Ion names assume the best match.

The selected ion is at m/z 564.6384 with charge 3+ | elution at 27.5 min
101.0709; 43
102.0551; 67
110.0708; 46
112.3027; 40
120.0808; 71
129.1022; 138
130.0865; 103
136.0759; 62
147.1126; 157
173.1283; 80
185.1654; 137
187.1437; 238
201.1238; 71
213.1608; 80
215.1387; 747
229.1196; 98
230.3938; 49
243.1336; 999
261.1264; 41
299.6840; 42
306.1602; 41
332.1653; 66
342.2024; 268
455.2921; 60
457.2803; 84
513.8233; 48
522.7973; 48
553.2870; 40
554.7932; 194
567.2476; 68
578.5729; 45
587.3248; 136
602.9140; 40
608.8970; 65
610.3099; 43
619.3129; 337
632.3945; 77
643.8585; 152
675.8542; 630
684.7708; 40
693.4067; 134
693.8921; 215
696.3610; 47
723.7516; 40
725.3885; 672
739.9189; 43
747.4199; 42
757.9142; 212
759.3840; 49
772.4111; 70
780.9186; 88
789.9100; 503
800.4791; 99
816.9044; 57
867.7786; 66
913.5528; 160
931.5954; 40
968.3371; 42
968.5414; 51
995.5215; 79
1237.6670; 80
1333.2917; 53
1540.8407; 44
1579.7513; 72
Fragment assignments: 147.1126 [y(1)+], 554.7932 [y(10)++], 619.3129 [y(11)++], 675.8542 [y(12)++], 725.3885 [y(13)++], 789.9100 [y(14)++], 243.1336 [b(2)+], 342.2024 [b(3)+], 129.1022 [y(1)-H2O+], 130.0865 [y(1)-NH3+], 610.3099 [y(11)-H2O++], 643.8585 [y(12)-CH4SO++], 757.9142 [y(14)-CH4SO++], 215.1387 [a(2)+], 185.1654 [internal VI-CO], 201.1238 [internal EV-CO], 213.1608 [internal VI], 229.1196 [internal EV], 261.1264 [internal IM(+15.99)], 102.0551 [imm. E]
Candidate: IEVIEIM(+15.99)TDRGSGKK (99%)
Modifications: oxidation on M7
Monoisotopic mass: 1690.8924 Da
Precursor mass error: +0.6 ppm
Explained intensity: 65%
Neutral mass: 1690.893 Da
Order not shown by the fragments: I6-K14

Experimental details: The sample comes from Homo sapiens. Proteins were proteolysed with trypsin. Frag. method: HCD.